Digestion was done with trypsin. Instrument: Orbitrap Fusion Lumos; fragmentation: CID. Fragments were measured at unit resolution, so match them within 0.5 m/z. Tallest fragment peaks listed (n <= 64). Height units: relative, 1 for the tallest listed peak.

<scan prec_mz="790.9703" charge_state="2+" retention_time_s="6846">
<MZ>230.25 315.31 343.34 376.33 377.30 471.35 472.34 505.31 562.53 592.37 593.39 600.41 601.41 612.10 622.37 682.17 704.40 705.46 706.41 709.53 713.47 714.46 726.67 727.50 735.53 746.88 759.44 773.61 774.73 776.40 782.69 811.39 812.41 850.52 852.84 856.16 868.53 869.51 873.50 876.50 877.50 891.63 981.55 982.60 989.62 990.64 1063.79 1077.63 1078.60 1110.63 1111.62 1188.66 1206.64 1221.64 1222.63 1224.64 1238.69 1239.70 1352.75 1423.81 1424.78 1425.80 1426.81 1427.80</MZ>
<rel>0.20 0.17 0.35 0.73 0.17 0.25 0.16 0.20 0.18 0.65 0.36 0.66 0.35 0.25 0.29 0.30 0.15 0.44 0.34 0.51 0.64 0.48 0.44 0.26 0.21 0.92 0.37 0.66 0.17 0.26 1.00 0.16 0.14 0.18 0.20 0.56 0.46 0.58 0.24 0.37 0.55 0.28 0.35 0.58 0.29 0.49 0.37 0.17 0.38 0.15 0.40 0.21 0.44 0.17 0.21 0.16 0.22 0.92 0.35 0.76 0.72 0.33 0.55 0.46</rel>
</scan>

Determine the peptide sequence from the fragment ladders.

With m/z 790.9703 and charge 2+, the precursor has a neutral mass of 1579.926 Da.

y series read C-terminus first; origin at water plus a proton (19.018):
y1 376.33: +357.31 = K(+229.16)
y2 505.31: +128.98 = E
y3 592.37: +87.06 = S
y4 705.46: +113.09 = L/I
y5 868.53: +163.07 = Y
y6 981.55: +113.02 = L/I
y7 1110.63: +129.08 = E
y8 1238.69: +128.06 = Q
Whole peptide (MH+) minus the last y ion: 342.24 = L/I with the terminal +229.16

b-ion ladder, read starting at the N-terminus, from a single proton (1.007):
b1 343.34: +342.33 = L/I with the terminal +229.16
b2 471.35: +128.01 = Q
b3 600.41: +129.06 = E
b4 713.47: +113.06 = L/I
b5 876.50: +163.03 = Y
b6 989.62: +113.12 = L/I
Gap from the last b ion to MH+ - H2O: 573.30 = an open gap

Answer: the peptide is (+229.16)-IQELYLSEK(+229.16), with calculated mass 1579.923 Da. The steps do not tell L from I, so the letters chosen there are not shown by the ladders.

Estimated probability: 0.99
Explained peaks: 315.31: a1, 343.34: b1, 376.33: y1, 377.30: y1 isotope, 471.35: b2, 505.31: y2, 592.37: y3, 600.41: b3, 705.46: y4, 713.47: b4, 850.52: y5-H2O, 868.53: y5, 876.50: b5, 981.55: y6, 989.62: b6, 1110.63: y7, 1188.66: b8-NH3, 1221.64: y8-NH3, 1238.69: y8